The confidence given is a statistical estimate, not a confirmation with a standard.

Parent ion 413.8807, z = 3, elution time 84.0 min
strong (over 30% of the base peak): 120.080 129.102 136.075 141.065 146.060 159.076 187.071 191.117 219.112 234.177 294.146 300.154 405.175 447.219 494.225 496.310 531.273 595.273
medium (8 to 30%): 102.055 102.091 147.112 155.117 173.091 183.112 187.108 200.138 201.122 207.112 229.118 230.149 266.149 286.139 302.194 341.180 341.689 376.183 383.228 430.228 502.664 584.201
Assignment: AFIDVVTAEM[Oxidation]K
Match probability: 99%
Next best: none in contention
Molecular formula: C55H90N12O18S
Theoretical neutral mass: 1238.6217 Da
Error: -1.1 ppm
Share of listed intensity explained: 50%
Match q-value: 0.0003
From protein: HU family DNA-binding protein (GXM18_22690, A0ABX6JHC0)
Residues: 27-37
Observed mass: 1238.620 Da
Stretches of unproven order: A1-F2, I3-D4, A8-E9
Interpreted peaks: 102.055 Imm-E, 120.080 Imm-F, 129.102 y(1)-H2O, 147.112 y(1), 191.117 a(2), 219.112 b(2), 230.149 y(2)-CH4SO, 294.146 y(2), 341.180 y(9)+++, 376.183 internal-FID, 405.175 y(3)-H2O, 430.228 y(4)-CH4SO, 447.219 b(4), 494.225 y(4), 531.273 y(5)-CH4SO, 595.273 y(5)

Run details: The sample originates from Blautia producta ATCC 27340 = DSM 2950. Sample details: strain: DSM 2950; genome: CP039126; material: cells; time: exponential phase; medium: YCFA; extract: low-molecular-weight fraction, basic depletion (ACN/TEAB). enzyme=trypsin. Fragmented by HCD.